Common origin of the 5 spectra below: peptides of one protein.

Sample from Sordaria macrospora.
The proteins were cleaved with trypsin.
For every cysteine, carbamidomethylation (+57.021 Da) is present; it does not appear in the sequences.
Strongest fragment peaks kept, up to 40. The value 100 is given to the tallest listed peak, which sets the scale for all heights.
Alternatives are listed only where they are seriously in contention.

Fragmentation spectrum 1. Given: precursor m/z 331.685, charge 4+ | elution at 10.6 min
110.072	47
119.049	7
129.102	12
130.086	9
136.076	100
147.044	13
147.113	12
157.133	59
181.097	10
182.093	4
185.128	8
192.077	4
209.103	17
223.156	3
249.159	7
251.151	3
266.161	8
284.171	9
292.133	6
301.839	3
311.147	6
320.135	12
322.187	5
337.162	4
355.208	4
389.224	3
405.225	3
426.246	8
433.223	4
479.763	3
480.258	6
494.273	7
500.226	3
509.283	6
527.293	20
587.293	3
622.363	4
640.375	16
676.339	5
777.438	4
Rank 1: ALYQAHLTAAHK [99%]
Peak identities:
y1 147.113
y2 284.171
y3 355.208
y4 426.246
y5 527.293
y6 640.375
y7 777.438
y7^2 389.224
b2 185.128
y1-18 129.102
y1-17 130.086
y2-18 266.161
y5-18 509.283
y6-18 622.363
y9-18^2 479.763
y9-17^2 480.258
a2 157.133
internal AH 209.103
internal HL-28 223.156
internal HL 251.151
internal AHL 322.187
internal QAH 337.162
internal YQAH 500.226
H immonium 110.072
Y immonium 136.076

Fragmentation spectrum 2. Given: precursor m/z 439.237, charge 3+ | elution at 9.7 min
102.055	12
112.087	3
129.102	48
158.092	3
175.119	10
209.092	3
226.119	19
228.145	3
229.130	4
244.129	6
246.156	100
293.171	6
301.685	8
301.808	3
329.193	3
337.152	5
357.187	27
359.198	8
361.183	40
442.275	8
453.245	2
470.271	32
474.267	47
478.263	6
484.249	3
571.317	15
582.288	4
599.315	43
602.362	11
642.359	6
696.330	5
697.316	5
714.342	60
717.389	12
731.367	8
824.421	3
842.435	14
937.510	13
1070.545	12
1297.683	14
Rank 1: RAELEDKIDAR [99%]
Peak identities:
y1 175.119
y2 246.156
y3 361.183
y4 474.267
y5 602.362
y5^2 301.685
y6 717.389
y6^2 359.198
b2 228.145
b3 357.187
b4 470.271
b5 599.315
b6 714.342
b7 842.435
b8^2 478.263
b9 1070.545
y1-17 158.092
y2-17 229.130
y5-17^2 293.171
b4-17 453.245
b5-17 582.288
b6-18 696.330
b6-17 697.316
b7-18 824.421
b8-18 937.510
a3 329.193
a4 442.275
a5 571.317
internal DK 244.129
E immonium 102.055
R-17 immonium 112.087

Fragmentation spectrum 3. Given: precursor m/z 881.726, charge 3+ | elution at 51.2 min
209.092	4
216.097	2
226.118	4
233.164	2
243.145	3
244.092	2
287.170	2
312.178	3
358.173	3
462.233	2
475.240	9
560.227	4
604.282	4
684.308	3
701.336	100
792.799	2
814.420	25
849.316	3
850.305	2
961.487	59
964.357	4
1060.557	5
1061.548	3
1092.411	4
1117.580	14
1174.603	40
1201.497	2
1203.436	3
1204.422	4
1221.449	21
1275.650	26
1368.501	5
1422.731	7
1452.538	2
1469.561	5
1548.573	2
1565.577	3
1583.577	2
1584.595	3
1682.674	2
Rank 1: NKDSDSSDDQEFTGGVFLPEYHR [98%]
Peak identities:
y2 312.178
y3 475.240
y4 604.282
y5 701.336
y6 814.420
y7 961.487
y8 1060.557
y9 1117.580
y10 1174.603
y11 1275.650
y12 1422.731
b2 243.145
b3 358.173
b5 560.227
b8 849.316
b9 964.357
b10 1092.411
b11 1221.449
b12 1368.501
b13 1469.561
b16 1682.674
y5-17 684.308
b2-17 226.118
b11-18 1203.436
b11-17 1204.422
b13-17 1452.538
b15-18 1565.577
internal TGG 216.097
internal DQ 244.092

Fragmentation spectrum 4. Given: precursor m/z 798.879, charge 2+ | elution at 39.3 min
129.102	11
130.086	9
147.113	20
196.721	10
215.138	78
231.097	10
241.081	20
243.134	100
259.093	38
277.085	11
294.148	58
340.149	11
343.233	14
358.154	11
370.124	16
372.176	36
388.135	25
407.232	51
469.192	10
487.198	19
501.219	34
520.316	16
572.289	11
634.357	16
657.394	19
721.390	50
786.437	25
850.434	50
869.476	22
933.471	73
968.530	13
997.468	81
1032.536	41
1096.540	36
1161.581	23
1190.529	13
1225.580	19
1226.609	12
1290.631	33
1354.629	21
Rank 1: IEEEVM(+15.99)ESNILM(+15.99)K [99%]
Peak identities:
y1 147.113
y2 294.148
y3 407.232
y4 520.316
y5 634.357
y6 721.390
y7 850.434
y8 997.468
y9 1096.540
y10 1225.580
y11 1354.629
b2 243.134
b3 372.176
b4 501.219
b10 1190.529
y1-18 129.102
y1-17 130.086
y3-64 343.233
y6-64 657.394
y7-64 786.437
y8-64 933.471
y9-64 1032.536
y10-64 1161.581
y11-64 1290.631
a2 215.138
internal EE-28 231.097
internal EE-18 241.081
internal EE 259.093
internal M(+15.99)E 277.085
internal EEE-18 370.124
internal EEE 388.135

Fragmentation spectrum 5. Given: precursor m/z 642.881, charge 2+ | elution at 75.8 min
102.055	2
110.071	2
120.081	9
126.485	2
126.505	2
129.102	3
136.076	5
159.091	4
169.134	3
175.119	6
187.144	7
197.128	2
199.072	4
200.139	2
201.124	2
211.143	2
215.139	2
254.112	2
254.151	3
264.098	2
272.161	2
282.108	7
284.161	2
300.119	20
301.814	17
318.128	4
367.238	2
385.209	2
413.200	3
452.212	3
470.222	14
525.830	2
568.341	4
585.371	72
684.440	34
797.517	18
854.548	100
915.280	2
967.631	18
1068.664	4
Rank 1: ESTLGLVPLLSR [99%]
Peak identities:
y1 175.119
y5 585.371
y6 684.440
y7 797.517
y8 854.548
y9 967.631
y10 1068.664
b3 318.128
y5-17 568.341
y10-18^2 525.830
b2-18 199.072
b3-18 300.119
b4-18 413.200
b5-18 470.222
a1 102.055
internal VP-28 169.134
internal TL-28 187.144
internal VP 197.128
internal LS 201.124
internal PL 211.143
internal TL 215.139
internal TLG-18 254.151
internal TLG 272.161

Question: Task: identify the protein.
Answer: GB1/RHD3-type G domain-containing protein (SEY1, A0A8S8ZF01).

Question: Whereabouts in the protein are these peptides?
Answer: NKDSDSSDDQEFTGGVFLPEYHR (268-290), RAELEDKIDAR (396-406), ALYQAHLTAAHK (409-420), IEEEVMESNILMK (600-612), ESTLGLVPLLSR (647-658).

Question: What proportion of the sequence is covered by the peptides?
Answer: Of 861 residues, they cover 71 (8%).